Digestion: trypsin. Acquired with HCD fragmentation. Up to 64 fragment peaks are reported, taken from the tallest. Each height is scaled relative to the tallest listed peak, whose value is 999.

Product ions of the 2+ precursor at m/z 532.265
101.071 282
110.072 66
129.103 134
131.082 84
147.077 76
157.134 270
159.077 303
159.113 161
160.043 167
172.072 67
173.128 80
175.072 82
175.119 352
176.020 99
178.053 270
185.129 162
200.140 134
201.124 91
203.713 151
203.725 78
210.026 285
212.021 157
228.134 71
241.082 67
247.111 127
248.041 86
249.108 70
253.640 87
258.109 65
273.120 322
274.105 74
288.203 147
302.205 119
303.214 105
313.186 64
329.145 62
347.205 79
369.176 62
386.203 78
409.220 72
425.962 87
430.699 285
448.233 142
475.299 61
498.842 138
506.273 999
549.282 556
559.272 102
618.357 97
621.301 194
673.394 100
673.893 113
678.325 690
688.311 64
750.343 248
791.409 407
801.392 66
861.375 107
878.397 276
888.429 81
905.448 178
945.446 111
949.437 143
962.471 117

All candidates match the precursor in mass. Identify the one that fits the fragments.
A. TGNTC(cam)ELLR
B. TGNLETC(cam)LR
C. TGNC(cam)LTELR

Option B.

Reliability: secure
Fragment ions: [(131.082, "a2"), (159.077, "b2"), (175.119, "y1"), (273.120, "b3"), (288.203, "y2"), (369.176, "b4-NH3"), (386.203, "b4"), (448.233, "y3"), (549.282, "y4"), (678.325, "y5"), (791.409, "y6"), (888.429, "y7-NH3"), (905.448, "y7"), (945.446, "y8-NH3"), (962.471, "y8")]